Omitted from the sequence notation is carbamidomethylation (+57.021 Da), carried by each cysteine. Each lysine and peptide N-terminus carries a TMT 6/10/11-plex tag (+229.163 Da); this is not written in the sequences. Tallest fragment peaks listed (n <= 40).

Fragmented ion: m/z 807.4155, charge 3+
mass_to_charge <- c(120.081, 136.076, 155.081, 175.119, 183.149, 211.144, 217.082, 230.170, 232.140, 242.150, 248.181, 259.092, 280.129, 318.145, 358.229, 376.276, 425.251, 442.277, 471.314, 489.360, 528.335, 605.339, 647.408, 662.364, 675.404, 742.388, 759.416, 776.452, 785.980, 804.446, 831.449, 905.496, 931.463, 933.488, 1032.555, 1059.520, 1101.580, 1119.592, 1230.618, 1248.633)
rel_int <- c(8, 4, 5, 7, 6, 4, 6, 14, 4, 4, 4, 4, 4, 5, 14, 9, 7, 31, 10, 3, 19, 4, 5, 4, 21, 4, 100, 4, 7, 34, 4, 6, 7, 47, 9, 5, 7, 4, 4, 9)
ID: QLGFEEVSELQGDPGYPLGR
Confidence in the match: 99%
Modifications: only the fixed ones | Elemental formula: C105[13C]4H167N26[15N]O35 | Calculated mass: 2419.2222 Da | Protein match: Integrin alpha-L (ITGAL, P20701) | Location: 501-520
Marked peaks: 120.081 (imm. F), 136.076 (imm. Y), 155.081 (internal PG), 175.119 (y1), 183.149 (internal PL-CO), 211.144 (internal PL), 217.082 (internal SE), 230.170 (intact tag), 232.140 (y2), 242.150 (internal LQ), 259.092 (internal EE), 318.145 (internal PGY), 358.229 (b1), 425.251 (y4-NH3), 442.277 (y4), 471.314 (b2), 528.335 (b3), 605.339 (y5), 647.408 (a4), 662.364 (y6), 675.404 (b4), 742.388 (y7-NH3), 759.416 (y7), 776.452 (a5), 804.446 (b5), 905.496 (a6), 931.463 (y9), 933.488 (b6), 1032.555 (b7), 1059.520 (y10), 1101.580 (b8-H2O), 1119.592 (b8), 1230.618 (b9-H2O), 1248.633 (b9)

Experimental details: Organism: Homo sapiens. Sample conditions: material: lung tissue; clinical group: never-smoker lung adenocarcinoma without EGFR or ALK alteration; extract: tryptic peptides, high-pH reversed-phase fraction, global proteome; fraction: 3. The enzyme used for digestion was trypsin. Precursors were fragmented using HCD; instrument: Q Exactive.